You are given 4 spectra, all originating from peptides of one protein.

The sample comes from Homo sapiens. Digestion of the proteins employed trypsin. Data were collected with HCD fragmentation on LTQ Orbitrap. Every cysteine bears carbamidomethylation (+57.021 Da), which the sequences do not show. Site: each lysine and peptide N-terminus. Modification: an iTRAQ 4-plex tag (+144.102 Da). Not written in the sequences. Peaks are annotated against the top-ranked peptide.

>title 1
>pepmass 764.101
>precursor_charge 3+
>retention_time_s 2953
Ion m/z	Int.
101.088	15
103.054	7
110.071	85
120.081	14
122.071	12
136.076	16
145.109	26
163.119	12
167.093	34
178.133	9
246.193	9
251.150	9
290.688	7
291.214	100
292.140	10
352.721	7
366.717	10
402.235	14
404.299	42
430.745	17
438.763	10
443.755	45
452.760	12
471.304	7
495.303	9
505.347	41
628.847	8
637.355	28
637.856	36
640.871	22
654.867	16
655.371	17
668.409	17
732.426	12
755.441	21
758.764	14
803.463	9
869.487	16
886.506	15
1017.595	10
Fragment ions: 291.214 is y1, 404.299 is y2, 505.347 is y3, 668.409 is y4, 755.441 is y5, 869.487 is y6, 637.355 is y10²⁺, 732.426 is b3, 366.717 is b3²⁺, 803.463 is b4, 402.235 is b4²⁺, 452.760 is b5²⁺, 1017.595 is b6, 654.867 is b9²⁺, 628.847 is y10-NH3²⁺, 886.506 is b5-H2O, 443.755 is b5-H2O²⁺, 251.150 is internal HL, 292.140 is internal PGH, 110.071 is H immonium, 136.076 is Y immonium, 145.109 is cleaved tag, 637.856 is y10²⁺+i, 655.371 is b9²⁺+i
Peptide: WKEATIPGHLNSYTIK
Conf.: very high
Next best: -

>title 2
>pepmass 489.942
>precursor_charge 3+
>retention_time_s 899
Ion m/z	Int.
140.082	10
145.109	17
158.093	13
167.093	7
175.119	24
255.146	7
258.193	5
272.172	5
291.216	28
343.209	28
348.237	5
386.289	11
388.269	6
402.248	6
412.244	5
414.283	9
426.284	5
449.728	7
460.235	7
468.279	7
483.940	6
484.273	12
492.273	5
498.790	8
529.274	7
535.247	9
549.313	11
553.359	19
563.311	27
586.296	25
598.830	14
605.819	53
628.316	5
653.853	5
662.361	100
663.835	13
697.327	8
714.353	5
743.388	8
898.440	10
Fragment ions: 175.119 is y1, 272.172 is y2, 343.209 is y3, 529.274 is y5, 586.296 is y6, 714.353 is y7, 898.440 is y9, 449.728 is y9²⁺, 605.819 is y12²⁺, 258.193 is b1, 414.283 is b3, 498.790 is b9²⁺, 563.311 is b10²⁺, 598.830 is b11²⁺, 158.093 is y1-NH3, 255.146 is y2-NH3, 697.327 is y7-NH3, 553.359 is b4-NH3, 386.289 is a3, 483.940 is precursor-H2O³⁺, 484.273 is precursor-NH3³⁺, 145.109 is cleaved tag
Peptide: LGVRPSQGGEAPR
Conf.: very high
Next best: -

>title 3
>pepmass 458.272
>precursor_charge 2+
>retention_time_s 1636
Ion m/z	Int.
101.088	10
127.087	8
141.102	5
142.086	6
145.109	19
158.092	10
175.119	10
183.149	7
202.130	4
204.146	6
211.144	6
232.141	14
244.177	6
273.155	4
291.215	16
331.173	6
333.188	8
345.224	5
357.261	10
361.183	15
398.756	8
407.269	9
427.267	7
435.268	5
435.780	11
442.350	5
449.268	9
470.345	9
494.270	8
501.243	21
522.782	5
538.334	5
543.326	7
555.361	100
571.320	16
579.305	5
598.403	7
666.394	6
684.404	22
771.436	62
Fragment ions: 175.119 is y1, 345.224 is y3, 555.361 is y5, 232.141 is b1, 361.183 is b2, 571.320 is b4, 684.404 is b5, 158.092 is y1-NH3, 538.334 is y5-NH3, 666.394 is b5-H2O, 204.146 is a1, 333.188 is a2, 543.326 is a4, 449.268 is precursor-H2O²⁺, 183.149 is internal PL-CO, 211.144 is internal PL, 145.109 is cleaved tag
Peptide: SEPLIGR
Conf.: high
Next best: -

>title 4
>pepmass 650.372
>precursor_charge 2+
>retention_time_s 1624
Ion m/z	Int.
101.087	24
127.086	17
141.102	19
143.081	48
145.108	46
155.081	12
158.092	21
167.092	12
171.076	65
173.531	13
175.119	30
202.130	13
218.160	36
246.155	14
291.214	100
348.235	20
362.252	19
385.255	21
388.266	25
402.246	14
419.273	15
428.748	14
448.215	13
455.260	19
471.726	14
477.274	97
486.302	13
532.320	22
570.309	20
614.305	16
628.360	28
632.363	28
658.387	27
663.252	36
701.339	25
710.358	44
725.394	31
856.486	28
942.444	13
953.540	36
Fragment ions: 175.119 is y1, 385.255 is y3, 486.302 is y4, 658.387 is y6, 856.486 is y8, 428.748 is y8²⁺, 953.540 is y9, 477.274 is y9²⁺, 246.155 is b1, 158.092 is y1-NH3, 725.394 is b6-H2O, 218.160 is a1, 145.108 is cleaved tag
Peptide: TTPPTTATPIR
Conf.: very high
Next best: -

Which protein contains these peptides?
Fibronectin (FN1, P02751).